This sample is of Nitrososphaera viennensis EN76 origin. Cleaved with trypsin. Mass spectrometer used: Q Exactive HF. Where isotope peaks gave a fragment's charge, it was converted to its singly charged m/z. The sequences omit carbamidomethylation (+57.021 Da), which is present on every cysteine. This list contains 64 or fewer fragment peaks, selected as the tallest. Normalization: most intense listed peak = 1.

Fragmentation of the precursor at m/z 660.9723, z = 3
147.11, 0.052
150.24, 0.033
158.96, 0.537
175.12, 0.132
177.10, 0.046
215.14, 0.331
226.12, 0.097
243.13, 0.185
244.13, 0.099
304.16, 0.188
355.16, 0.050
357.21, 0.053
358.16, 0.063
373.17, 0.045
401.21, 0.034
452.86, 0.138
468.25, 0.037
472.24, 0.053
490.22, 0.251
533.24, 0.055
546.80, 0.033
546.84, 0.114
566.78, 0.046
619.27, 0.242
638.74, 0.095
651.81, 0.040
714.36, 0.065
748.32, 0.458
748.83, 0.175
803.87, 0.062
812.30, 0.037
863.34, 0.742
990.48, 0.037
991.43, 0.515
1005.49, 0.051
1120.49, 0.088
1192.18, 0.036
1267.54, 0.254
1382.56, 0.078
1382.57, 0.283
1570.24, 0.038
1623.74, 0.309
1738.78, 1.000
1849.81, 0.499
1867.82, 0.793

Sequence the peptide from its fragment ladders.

At charge 3+, a precursor m/z of 660.9723 gives a neutral mass of 1979.895 Da.

y fragments, read from the C-terminus, starting with one water and one proton (19.018):
y1 175.12: +156.10 = R
y2 304.16: +129.04 = E
y 490.22: +186.06 = a gap consistent with W, or A + D, or E + G
y 619.27: +129.05 = E
y 748.32: +129.05 = E
y 863.34: +115.02 = D
y 991.43: +128.09 = K
y 1267.54: +276.11 = a gap consistent with E + F
y 1382.57: +115.03 = D
y 1623.74: +241.17 = a gap consistent with K + L/I
y 1738.78: +115.04 = D
y 1867.82: +129.04 = E
Spacing between the final y ion and MH+: 113.08 = L/I

Take a proton (1.007) as the start and read the b series from the N-terminus:
b2 243.13: +242.12 = a gap consistent with E + L/I, or K + N
b3 358.16: +115.03 = D
b 714.36: +356.20 = residues not identified by this step
b 990.48: +276.12 = a gap consistent with E + F

So far the sequence reads LED(241.17 Da)D(276.12 Da)KDEE(186.06 Da)ER, with masses in place of the unread parts. Read L as L or I.

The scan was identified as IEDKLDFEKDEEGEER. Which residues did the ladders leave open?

KL accounts for the 241.17 gap (calc. 241.179).
FE accounts for the 276.12 gap (calc. 276.111).
GE accounts for the 186.06 gap (calc. 186.064).
Whole peptide: calculated 1979.896 Da, measured 1979.895.

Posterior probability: 0.99
Matched peaks:
y1+ 175.12
y2+ 304.16
y4+ 490.22
y5+ 619.27
y6+ 748.32
y7+ 863.34
y8+ 991.43
y10+ 1267.54
y11+ 1382.57
y13+ 1623.74
y14+ 1738.78
y15+ 1867.82
b2+ 243.13
b3+ 358.16
b6+ 714.36
b8+ 990.48
y13-NH3++ 803.87
y15-H2O+ 1849.81
b4-H2O+ 468.25
a2+ 215.14
internal-DK 244.13
internal-EDK-H2O 355.16
internal-DKL 357.21
internal-EDK 373.17
internal-DKLD 472.24